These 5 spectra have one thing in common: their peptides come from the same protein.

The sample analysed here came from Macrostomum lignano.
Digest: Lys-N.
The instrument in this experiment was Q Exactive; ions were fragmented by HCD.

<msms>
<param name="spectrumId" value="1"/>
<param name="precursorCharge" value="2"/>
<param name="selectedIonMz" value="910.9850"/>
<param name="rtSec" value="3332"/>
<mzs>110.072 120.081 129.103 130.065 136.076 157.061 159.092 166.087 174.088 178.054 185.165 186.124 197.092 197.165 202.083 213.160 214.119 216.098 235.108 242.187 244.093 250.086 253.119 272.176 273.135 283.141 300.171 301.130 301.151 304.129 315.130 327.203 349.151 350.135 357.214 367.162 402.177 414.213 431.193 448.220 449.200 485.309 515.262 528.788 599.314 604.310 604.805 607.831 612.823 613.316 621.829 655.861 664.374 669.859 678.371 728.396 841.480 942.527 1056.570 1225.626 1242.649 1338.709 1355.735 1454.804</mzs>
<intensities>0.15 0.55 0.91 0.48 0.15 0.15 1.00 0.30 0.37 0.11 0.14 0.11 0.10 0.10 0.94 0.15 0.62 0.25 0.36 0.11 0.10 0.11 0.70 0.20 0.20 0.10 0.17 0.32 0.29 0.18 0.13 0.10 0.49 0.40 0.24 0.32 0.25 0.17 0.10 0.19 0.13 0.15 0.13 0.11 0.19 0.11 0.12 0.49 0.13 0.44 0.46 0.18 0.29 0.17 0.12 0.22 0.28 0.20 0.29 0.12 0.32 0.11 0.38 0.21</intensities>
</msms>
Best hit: KIDKNELTNWIVNSF
Confidence in the match: 0.99
Other candidates: none
Peak assignments: 120.081 (imm(F)); 159.092 (imm(W)); 166.087 (y1); 174.088 (internal NS-CO); 185.165 (internal IV-CO); 186.124 (internal VN-CO); 202.083 (internal NS); 213.160 (internal IV); 214.119 (internal VN); 216.098 (internal TN); 235.108 (y2-H2O); 242.187 (b2); 244.093 (internal NE); 253.119 (y2); 272.176 (internal WI-CO); 273.135 (internal NW-CO); 283.141 (internal VNS-H2O); 300.171 (internal WI); 301.130 (internal NW); 301.151 (internal VNS); 327.203 (internal IVN); 349.151 (y3-H2O); 350.135 (y3-NH3); 357.214 (b3); 367.162 (y3); 402.177 (internal TNW); 414.213 (internal NWI); 448.220 (y4-H2O); 449.200 (y4-NH3); 485.309 (b4); 515.262 (internal LTNW); 528.788 (b9^2); 612.823 (b10-H2O^2); 613.316 (b10-NH3^2); 621.829 (b10^2); 669.859 (b11-NH3^2); 678.371 (b11^2); 728.396 (b6); 841.480 (b7); 942.527 (b8); 1056.570 (b9); 1225.626 (b10-NH3); 1242.649 (b10); 1338.709 (b11-NH3); 1355.735 (b11); 1454.804 (b12)

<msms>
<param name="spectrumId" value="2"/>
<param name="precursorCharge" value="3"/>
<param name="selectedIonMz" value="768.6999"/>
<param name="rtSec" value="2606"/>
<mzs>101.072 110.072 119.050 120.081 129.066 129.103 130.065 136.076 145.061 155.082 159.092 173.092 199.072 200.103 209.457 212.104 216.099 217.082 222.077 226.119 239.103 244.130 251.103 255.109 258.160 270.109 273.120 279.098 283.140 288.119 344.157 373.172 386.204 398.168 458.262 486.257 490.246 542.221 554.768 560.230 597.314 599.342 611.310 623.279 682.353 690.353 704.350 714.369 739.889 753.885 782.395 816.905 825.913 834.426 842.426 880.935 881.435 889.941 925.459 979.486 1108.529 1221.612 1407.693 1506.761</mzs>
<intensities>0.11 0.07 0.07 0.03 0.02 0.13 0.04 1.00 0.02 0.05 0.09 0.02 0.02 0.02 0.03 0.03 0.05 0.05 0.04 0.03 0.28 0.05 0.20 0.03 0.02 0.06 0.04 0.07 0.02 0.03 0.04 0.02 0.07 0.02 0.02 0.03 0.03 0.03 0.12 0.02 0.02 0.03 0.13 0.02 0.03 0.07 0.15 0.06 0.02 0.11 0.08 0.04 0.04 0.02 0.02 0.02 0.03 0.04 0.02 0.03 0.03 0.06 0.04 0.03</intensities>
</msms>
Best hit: KDEILDQHELWVGSQATDYG
Confidence in the match: 0.99
Other candidates: none
Peak assignments: 101.072 (imm(Q)); 110.072 (imm(H)); 136.076 (imm(Y)); 145.061 (internal GS); 155.082 (internal AT-H2O); 159.092 (imm(W)); 173.092 (internal AT); 199.072 (internal TD-H2O); 200.103 (internal QA); 216.099 (internal SQ); 217.082 (internal TD); 226.119 (b2-H2O); 239.103 (y2); 244.130 (b2); 251.103 (internal DY-CO); 255.109 (internal GSQ-H2O); 270.109 (internal ATD-H2O); 273.120 (internal GSQ); 279.098 (internal DY); 288.119 (internal ATD); 344.157 (internal GSQA); 373.172 (b3); 458.262 (a4); 486.257 (b4); 490.246 (b8^2); 554.768 (b9^2); 599.342 (b5); 611.310 (b10^2); 704.350 (b11^2); 714.369 (b6); 753.885 (b12^2); 782.395 (b13^2); 816.905 (b14-H2O^2); 825.913 (b14^2); 842.426 (b7); 880.935 (b15-H2O^2); 881.435 (b15-NH3^2); 889.941 (b15^2); 925.459 (b16^2); 979.486 (b8); 1108.529 (b9); 1221.612 (b10); 1407.693 (b11); 1506.761 (b12)

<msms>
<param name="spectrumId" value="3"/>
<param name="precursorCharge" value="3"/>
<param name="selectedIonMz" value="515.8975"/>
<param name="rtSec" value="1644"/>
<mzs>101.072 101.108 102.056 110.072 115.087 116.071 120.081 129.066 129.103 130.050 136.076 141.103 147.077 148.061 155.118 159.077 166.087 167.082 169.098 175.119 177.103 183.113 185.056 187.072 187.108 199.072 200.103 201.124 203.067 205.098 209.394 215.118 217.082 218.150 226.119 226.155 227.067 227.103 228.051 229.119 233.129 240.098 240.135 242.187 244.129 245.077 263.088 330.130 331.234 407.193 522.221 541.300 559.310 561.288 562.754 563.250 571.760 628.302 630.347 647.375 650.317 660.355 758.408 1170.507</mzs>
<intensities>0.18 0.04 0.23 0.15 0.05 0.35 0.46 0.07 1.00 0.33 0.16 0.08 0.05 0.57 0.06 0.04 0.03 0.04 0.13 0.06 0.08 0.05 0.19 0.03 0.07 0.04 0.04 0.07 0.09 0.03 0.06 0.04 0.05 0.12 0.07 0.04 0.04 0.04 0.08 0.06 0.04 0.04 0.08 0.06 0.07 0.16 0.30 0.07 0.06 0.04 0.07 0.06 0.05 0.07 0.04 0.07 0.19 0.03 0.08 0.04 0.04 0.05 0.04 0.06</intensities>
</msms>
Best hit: KDYDKNSDGFIDE
Confidence in the match: 0.99
Other candidates: none
Peak assignments: 101.108 (a1); 102.056 (imm(E)); 120.081 (imm(F)); 130.050 (y1-H2O); 136.076 (imm(Y)); 148.061 (y1); 226.119 (b2-H2O); 227.103 (b2-NH3); 244.129 (b2); 245.077 (y2-H2O); 263.088 (y2); 407.193 (b3); 522.221 (b4); 650.317 (b5); 1170.507 (b10)

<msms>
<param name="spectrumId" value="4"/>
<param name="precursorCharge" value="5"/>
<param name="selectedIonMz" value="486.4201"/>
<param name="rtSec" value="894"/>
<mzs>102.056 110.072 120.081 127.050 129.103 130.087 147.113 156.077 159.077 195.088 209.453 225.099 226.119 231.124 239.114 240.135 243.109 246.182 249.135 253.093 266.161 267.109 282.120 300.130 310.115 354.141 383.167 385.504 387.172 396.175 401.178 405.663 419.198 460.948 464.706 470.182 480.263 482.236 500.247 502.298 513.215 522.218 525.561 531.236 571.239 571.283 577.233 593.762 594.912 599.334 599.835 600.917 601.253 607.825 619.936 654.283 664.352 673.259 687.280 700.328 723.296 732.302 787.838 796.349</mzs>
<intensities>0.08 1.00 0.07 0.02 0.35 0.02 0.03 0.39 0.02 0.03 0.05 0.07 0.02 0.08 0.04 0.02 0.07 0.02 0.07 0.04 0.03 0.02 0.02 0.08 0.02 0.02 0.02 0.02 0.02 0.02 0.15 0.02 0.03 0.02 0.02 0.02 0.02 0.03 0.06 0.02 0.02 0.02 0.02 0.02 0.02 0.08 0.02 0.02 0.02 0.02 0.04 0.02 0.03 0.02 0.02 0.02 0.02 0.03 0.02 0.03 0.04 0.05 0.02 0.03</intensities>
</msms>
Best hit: KHTDKDGHHDASFDHEAVTGSH
Confidence in the match: 0.99
Other candidates: none
Peak assignments: 102.056 (imm(E)); 110.072 (imm(H)); 120.081 (imm(F)); 156.077 (y1); 159.077 (internal AS); 195.088 (internal GH); 225.099 (y2-H2O); 239.114 (internal HT); 243.109 (y2); 249.135 (b2-NH3); 253.093 (internal HD); 266.161 (b2); 267.109 (internal HE); 282.120 (y3-H2O); 300.130 (y3); 310.115 (internal DGH); 354.141 (internal HTD); 383.167 (y4-H2O); 396.175 (y11^3); 401.178 (y4); 419.198 (y8^2); 482.236 (b4); 500.247 (y5); 531.236 (b14^3); 571.283 (y6); 593.762 (y11^2); 619.936 (b16^3); 700.328 (y7); 787.838 (b14-NH3^2); 796.349 (b14^2)

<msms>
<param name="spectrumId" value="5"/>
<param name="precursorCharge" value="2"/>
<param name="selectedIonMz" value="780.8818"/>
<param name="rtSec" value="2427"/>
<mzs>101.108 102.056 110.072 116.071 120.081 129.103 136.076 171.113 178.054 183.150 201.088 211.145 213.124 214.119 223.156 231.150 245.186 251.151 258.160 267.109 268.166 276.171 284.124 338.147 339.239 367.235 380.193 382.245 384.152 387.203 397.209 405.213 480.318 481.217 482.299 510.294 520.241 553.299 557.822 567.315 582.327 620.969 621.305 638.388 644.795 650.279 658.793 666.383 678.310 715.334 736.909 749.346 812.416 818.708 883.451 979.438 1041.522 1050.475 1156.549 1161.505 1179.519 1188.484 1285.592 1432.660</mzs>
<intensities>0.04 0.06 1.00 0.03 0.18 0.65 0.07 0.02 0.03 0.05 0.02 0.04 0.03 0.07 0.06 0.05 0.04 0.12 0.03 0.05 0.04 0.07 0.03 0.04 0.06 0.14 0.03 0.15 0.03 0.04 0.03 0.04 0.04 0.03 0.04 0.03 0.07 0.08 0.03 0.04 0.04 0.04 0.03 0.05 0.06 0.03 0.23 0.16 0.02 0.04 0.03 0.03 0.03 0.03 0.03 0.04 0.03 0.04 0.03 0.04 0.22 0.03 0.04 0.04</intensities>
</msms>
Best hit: KFEDSAATEAEHLI
Confidence in the match: 0.99
Other candidates: none
Peak assignments: 101.108 (a1); 102.056 (imm(E)); 110.072 (imm(H)); 120.081 (imm(F)); 201.088 (internal EA); 223.156 (internal HL-CO); 245.186 (y2); 251.151 (internal HL); 258.160 (b2-H2O); 267.109 (internal EH); 276.171 (b2); 338.147 (internal AEH); 380.193 (internal EHL); 382.245 (y3); 387.203 (b3-H2O); 405.213 (b3); 481.217 (b9-H2O^2); 520.241 (b4); 582.327 (y5); 650.279 (b12-NH3^2); 658.793 (b12^2); 678.310 (b6); 715.334 (b13^2); 749.346 (b7); 812.416 (y7); 883.451 (y8); 979.438 (b9); 1041.522 (y10); 1050.475 (b10); 1156.549 (y11); 1161.505 (b11-H2O); 1179.519 (b11); 1285.592 (y12); 1432.660 (y13)

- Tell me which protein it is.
  Reticulocalbin-3 (BOX15_Mlig024316g1, A0A267GP25).

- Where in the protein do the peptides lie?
  KHTDKDGHHDASFDHEAVTGSH (38-59), KIDKNELTNWIVNSF (91-105), KDYDKNSDGFIDE (208-220), KFEDSAATEAEHLI (264-277), KDEILDQHELWVGSQATDYG (290-309).

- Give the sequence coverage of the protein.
  84 of 320 residues; coverage 26%.